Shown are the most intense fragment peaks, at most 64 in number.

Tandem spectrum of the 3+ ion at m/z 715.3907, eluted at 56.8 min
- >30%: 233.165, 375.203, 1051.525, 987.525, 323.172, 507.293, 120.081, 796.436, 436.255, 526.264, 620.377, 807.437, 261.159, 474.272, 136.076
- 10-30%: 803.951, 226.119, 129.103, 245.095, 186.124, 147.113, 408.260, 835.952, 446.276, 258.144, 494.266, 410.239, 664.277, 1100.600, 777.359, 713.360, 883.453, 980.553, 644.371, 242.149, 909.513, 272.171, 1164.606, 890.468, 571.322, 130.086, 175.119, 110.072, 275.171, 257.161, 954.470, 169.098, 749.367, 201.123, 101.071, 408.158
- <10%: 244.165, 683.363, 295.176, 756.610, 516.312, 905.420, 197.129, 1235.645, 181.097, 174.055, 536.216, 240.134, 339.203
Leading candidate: FINVPPQIALPM(+15.99)YQQLQK
Estimated confidence: 0.99
PTMs: oxidation on M12 | Calculated monoisotopic mass: 2143.1500 Da | Intensity explained: 86% | Bonds covered: 14 of 17 | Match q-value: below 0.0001 | Source protein: BRCA2 and CDKN1A-interacting protein (BCCIP, Q9P287) | Species: Homo sapiens | Order not fixed by the main ion series: F1-I2, P6-Q7, Q15-L16
Fragment ions:
* 101.07 = imm(Q)
* 120.08 = imm(F)
* 129.10 = y1-H2O
* 130.09 = y1-NH3
* 136.08 = imm(Y)
* 147.11 = y1
* 197.13 = int. VP
* 226.12 = int. PQ
* 233.17 = a2
* 242.15 = int. QI
* 245.10 = int. PM(+15.99)
* 257.16 = y2-H2O
* 258.14 = y2-NH3
* 261.16 = b2
* 275.17 = y2
* 323.17 = int. PPQ
* 339.20 = int. PQI
* 375.20 = b3
* 408.16 = int. PM(+15.99)Y
* 410.24 = int. PQIA
* 436.26 = int. PPQI
* 446.28 = a4
* 474.27 = b4
* 494.27 = y8-CH4SO++
* 507.29 = int. PPQIA
* 516.31 = y4
* 526.26 = y8++
* 536.22 = int. PM(+15.99)YQ
* 571.32 = b5
* 620.38 = int. PPQIAL
* 644.37 = y5
* 664.28 = int. PM(+15.99)YQQ
* 777.36 = int. PM(+15.99)YQQL
* 796.44 = b7
* 803.95 = y14-CH4SO++
* 807.44 = y6
* 835.95 = y14++
* 890.47 = y7-CH4SO
* 909.51 = b8
* 954.47 = y7
* 980.55 = b9
* 987.53 = y8-CH4SO
* 1051.53 = y8
* 1164.61 = y9
* 1235.65 = y10

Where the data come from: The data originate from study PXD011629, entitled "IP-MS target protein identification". Proteolysis: trypsin. Ions fragmented via HCD.